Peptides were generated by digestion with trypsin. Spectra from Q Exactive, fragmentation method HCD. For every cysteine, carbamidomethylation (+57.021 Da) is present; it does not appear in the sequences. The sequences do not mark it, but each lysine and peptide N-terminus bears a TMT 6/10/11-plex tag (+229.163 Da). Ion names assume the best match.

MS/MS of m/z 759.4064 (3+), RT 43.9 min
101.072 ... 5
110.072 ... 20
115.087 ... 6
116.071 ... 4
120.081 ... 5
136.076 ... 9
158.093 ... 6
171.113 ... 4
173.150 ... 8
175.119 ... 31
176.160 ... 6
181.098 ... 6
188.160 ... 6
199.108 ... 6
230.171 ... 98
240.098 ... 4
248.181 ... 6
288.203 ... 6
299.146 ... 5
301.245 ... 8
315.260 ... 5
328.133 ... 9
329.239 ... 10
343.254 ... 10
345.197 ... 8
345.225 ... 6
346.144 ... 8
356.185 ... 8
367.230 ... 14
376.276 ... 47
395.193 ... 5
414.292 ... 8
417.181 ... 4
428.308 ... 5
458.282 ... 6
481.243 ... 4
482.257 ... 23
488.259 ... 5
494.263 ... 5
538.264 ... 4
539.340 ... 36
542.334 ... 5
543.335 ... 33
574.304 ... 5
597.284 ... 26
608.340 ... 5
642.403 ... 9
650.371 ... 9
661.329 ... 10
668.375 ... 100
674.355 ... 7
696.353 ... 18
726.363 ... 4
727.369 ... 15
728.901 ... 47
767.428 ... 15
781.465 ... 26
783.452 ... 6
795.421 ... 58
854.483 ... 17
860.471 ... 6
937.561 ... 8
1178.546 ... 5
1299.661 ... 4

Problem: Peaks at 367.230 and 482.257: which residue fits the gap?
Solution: Observed 115.027, residue mass 115.027, matched to asparagine (N) with deamidation.

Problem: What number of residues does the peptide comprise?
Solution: Number of residues: 16.

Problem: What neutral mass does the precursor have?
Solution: Take the m/z, subtract 1.00728, multiply what remains by 3, and you get 2275.197 Da.

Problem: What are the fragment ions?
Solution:
* 101.07 = Imm-Q
* 110.07 = Imm-H
* 136.08 = Imm-Y
* 171.11 = int. PT-CO
* 181.10 = int. PT-H2O
* 199.11 = int. PT
* 230.17 = whole tag
* 299.15 = b3²⁺
* 328.13 = int. PTM[Oxidation]-H2O
* 346.14 = int. PTM[Oxidation]
* 367.23 = b1
* 376.28 = y1
* 417.18 = int. PTM[Oxidation]A
* 482.26 = b2
* 488.26 = b7-H2O²⁺
* 539.34 = y2
* 597.28 = b3
* 650.37 = y3-H2O
* 661.33 = b10-H2O²⁺
* 696.35 = b4
* 767.43 = a5
* 781.47 = y4
* 795.42 = b5
* 937.56 = y6

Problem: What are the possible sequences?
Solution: HN[Deamidated]DVVPTM[Oxidation]AQGVLEYK, strong; alternatively HN[Deamidated]DVVP[Oxidation]TMAQGVLEYK, very weak
The peaks do not settle the modification site.

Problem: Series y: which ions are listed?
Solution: y1, y2, y4 and y6.